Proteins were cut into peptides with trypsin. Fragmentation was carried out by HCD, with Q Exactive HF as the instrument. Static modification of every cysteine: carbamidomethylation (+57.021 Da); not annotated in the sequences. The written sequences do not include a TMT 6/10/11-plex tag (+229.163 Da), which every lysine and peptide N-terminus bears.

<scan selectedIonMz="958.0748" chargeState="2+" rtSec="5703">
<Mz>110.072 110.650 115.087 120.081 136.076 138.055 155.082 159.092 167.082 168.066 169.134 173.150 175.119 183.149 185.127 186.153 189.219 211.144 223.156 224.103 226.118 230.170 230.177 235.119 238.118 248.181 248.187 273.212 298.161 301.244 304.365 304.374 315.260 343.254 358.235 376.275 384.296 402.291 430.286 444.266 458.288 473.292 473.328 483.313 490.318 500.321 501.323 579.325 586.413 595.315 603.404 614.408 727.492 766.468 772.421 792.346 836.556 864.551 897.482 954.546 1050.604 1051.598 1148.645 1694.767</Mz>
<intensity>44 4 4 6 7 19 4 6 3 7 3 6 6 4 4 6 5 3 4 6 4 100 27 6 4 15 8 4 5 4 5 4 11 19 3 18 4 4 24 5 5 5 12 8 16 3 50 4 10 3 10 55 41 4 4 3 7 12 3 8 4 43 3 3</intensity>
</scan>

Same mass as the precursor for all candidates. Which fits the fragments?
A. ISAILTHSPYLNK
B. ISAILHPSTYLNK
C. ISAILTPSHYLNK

Choice B (ISAILHPSTYLNK).

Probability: 0.99
Annotation: 230.17 [whole tag], 614.41 [b4], 501.32 [b3], 110.07 [imm. H], 1051.60 [y7], 727.49 [b5], 430.29 [b2], 343.25 [b1], 376.28 [y1], 490.32 [y2], 473.33 [a3], 864.55 [b6], 315.26 [a1], 603.40 [y3], 586.41 [a4], 954.55 [y6], 483.31 [b3-H2O], 836.56 [a6], 136.08 [imm. Y], 235.12 [internal HP], 473.29 [y2-NH3], 185.13 [internal AI], 766.47 [y4], 402.29 [a2]